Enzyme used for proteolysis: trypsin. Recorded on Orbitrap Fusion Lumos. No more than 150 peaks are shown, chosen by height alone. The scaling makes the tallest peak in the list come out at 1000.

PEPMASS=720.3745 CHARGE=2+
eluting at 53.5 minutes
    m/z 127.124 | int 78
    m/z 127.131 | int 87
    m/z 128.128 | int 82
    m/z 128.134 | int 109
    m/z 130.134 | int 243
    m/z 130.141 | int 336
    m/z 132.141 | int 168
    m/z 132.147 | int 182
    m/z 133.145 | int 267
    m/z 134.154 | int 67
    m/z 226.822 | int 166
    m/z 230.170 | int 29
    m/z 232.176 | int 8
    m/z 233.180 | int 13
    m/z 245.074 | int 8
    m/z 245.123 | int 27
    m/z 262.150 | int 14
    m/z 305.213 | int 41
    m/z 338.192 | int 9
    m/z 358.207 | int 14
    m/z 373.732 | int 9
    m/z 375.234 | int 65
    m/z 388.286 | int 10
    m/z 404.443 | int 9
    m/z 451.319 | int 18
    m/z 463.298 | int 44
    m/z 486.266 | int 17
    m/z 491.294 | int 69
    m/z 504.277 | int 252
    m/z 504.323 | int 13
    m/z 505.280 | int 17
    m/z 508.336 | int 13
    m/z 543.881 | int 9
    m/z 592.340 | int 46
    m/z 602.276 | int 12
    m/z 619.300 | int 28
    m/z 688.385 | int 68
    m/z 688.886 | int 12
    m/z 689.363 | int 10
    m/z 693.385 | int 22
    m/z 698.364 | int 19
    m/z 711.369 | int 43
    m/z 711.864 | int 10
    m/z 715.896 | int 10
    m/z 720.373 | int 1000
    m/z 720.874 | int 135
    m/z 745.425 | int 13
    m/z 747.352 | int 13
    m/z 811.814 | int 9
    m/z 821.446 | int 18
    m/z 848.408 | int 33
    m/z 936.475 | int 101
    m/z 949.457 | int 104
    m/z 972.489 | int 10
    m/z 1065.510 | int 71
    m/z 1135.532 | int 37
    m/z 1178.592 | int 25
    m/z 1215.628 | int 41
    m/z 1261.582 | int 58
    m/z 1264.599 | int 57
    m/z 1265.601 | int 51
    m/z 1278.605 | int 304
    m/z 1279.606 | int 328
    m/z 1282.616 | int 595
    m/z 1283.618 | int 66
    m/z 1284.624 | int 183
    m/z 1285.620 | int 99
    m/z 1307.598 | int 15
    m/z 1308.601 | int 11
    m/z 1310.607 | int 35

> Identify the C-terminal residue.
Arginine (R)

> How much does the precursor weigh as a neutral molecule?
1438.734 Da, which is the difference m/z − 1.00728 multiplied by 2.

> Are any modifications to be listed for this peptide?
Yes, the peptide has a TMTpro tag on the N-terminus.

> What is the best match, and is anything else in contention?
[TMTpro]-WTTQDELSR
Conf.: confident
Not ruled out: -

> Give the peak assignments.
262.150 y2, 375.234 y3, 504.277 y4, 619.300 y5, 747.352 y6, 848.408 y7, 949.457 y8, 491.294 b1, 592.340 b2, 693.385 b3, 821.446 b4, 936.475 b5, 1065.510 b6, 1178.592 b7, 245.123 y2-NH3, 358.207 y3-NH3, 486.266 y4-H2O, 602.276 y5-NH3, 463.298 a1, 711.369 prec-H2O(2+), 720.373 prec(2+), 305.213 intact tag, 127.124 reporter ion, 127.131 reporter ion, 128.128 reporter ion, 128.134 reporter ion, 130.134 reporter ion, 130.141 reporter ion, 132.141 reporter ion, 132.147 reporter ion, 133.145 reporter ion, 134.154 reporter ion, 505.280 y4 13C, 720.874 prec(2+) 13C

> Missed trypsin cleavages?
Zero.

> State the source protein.
cysteine desulfurase (spl1, Q6MNP8), residues 378 to 386.

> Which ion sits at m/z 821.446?
Identity of m/z 821.446: b4 - the first 4 residues (WTTQ), charge 1+.

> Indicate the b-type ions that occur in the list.
b1, b2, b3, b4, b5, b6 and b7.